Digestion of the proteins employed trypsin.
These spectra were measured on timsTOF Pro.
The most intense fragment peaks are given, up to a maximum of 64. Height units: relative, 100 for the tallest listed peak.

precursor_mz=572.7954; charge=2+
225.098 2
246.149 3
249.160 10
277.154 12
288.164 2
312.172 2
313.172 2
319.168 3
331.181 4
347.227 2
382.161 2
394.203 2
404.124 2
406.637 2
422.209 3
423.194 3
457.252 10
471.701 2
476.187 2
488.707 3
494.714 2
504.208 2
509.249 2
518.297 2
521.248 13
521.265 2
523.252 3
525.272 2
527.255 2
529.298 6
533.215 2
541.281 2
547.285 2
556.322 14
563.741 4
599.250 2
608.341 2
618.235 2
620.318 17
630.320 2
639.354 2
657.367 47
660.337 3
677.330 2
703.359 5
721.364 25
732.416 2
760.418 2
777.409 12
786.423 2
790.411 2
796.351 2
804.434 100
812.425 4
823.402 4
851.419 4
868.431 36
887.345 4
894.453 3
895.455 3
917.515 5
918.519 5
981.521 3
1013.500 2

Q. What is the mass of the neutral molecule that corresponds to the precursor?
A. Computed: 1143.576 Da. Method: (m/z − 1.00728) × 2.

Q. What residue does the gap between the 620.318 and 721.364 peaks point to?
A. Here the gap is 101.046, a match for threonine (T) with its residue mass of 101.048.

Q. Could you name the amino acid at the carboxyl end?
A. Arginine, written R.

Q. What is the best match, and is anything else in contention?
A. YIFTVQM[Oxidation]AR
Match confidence: 98%

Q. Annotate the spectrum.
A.
249.160,a2
277.154,b2
457.252,y4-CH4SO
521.248,y4
525.272,b4
556.322,y5-CH4SO
620.318,y5
657.367,y6-CH4SO
703.359,y6-H2O
721.364,y6
804.434,y7-CH4SO
851.419,y7-NH3
868.431,y7
917.515,y8-CH4SO
918.519,y8-CH4SO isotope
981.521,y8

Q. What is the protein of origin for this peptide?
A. Cystatin domain-containing protein (LOC118942071, A0A8C7QJZ0, Oncorhynchus mykiss), residues 76 to 84; the same sequence is also encoded elsewhere (other genes: 4).

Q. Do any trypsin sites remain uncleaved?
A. The peptide contains none.